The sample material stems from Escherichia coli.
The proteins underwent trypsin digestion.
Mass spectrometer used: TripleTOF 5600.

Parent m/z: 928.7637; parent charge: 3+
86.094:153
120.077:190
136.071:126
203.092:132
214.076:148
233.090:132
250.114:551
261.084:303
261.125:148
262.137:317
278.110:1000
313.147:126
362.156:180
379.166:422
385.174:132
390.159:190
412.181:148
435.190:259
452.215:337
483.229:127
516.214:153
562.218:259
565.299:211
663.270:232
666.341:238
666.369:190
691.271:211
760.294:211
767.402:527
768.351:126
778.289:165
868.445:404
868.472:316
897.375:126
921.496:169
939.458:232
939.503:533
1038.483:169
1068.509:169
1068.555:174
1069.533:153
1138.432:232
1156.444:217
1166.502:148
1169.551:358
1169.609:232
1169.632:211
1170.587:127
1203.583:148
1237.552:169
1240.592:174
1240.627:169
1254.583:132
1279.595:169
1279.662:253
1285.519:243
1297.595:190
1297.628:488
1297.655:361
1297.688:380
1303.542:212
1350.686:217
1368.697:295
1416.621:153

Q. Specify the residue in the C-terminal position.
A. It is lysine (K).

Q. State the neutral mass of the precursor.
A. 2783.269 Da; that is (m/z − 1.00728) times 3.

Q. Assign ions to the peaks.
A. 262.137: y2 +DK; 452.215: y3 +W(+3.99); 565.299: y4 +L; 666.341: y5 +T; 767.402: y6 +T; 868.445: y7 +T; 1068.509: y9 +EA; 1169.551: y10 +T; 1240.592: y11 +A; 1297.628: y12 +G; 278.110: b2 +NY; 379.166: b3 +T; 1156.444: b10; 1416.621: b12 +FL; 435.190: y3-NH3; 1279.595: y12-H2O; 261.084: b2-NH3; 1138.432: b10-H2O; 1285.519: b11-H2O; 250.114: a2; 261.125: internal PY; 562.218: internal PYEGD; 86.094: L/I immonium

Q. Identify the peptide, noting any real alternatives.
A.
  NYTPYEGDESFLAGATEATTTLW(+3.99)DK	90%

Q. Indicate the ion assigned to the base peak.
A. The peak at m/z 278.110 is assigned to b2, which represents the first 2 residues (NY), charge 1+.

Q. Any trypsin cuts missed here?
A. No site was missed.

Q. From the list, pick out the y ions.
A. y2, y3, y4, y5, y6, y7, y9, y10, y11 and y12.

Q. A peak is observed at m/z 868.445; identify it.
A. Peak at m/z 868.445, assigned y7: the last 7 residues (TTTLWDK), charge 1+.